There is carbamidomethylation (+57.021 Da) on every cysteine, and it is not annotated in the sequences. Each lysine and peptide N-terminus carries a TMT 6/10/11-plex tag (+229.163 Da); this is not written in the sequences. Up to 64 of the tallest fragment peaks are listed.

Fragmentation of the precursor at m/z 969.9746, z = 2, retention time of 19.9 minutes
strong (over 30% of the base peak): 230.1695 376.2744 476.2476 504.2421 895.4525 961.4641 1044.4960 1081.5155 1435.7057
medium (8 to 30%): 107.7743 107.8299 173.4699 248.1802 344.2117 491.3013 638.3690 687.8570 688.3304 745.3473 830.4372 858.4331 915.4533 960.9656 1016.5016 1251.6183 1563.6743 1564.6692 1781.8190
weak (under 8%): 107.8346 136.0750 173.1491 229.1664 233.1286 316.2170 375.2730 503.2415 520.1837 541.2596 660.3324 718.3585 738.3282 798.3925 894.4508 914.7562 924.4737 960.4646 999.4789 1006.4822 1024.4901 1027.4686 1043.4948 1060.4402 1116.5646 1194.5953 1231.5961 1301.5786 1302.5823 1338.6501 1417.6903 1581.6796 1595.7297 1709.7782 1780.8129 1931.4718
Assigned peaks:
tag ion 230.17
a1+ 316.22
b1+ 344.21
y1+ 376.27
a2+ 476.25
y2+ 491.30
b2+ 504.24
internal PCFD 520.18
y7++ 541.26
y3+ 638.37
a4+ 660.33
b4+ 688.33
y11++ 718.36
b5+ 745.35
y4+ 798.39
a6+ 830.44
b6+ 858.43
y5+ 895.45
b7+ 915.45
precursor-H2O++ 960.97
precursor-NH3++ 961.46
y6-H2O+ 1006.48
a8+ 1016.50
y6+ 1024.49
b8-NH3+ 1027.47
b8+ 1044.50
y7+ 1081.52
y8+ 1194.60
y9+ 1251.62
b10+ 1301.58
b10+ isotope 1302.58
y10+ 1338.65
y11-H2O+ 1417.69
y11+ 1435.71
b12+ 1563.67
b12+ isotope 1564.67
y12+ 1595.73
Candidate: NCPSGLGEPCFDK
Chance of being right: 99%
Runners-up: -
Calculated mass: 1937.9381 Da
Mass error: -1.8 ppm
Matched intensity: 84%
Backbone bonds with an ion: 12 of 12
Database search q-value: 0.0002
Protein: Chorismate synthase (CTHT_0015480, G0S202)
Protein positions: 234-246
Observed mass: 1937.935 Da
Order not shown by the fragments: none

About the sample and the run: organism=Thermochaetoides thermophila. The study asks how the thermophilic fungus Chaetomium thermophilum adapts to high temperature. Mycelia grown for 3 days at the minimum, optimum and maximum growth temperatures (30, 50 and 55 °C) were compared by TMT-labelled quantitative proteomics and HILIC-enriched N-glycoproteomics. Digestion was done with trypsin. Measured on Q Exactive Plus (HCD).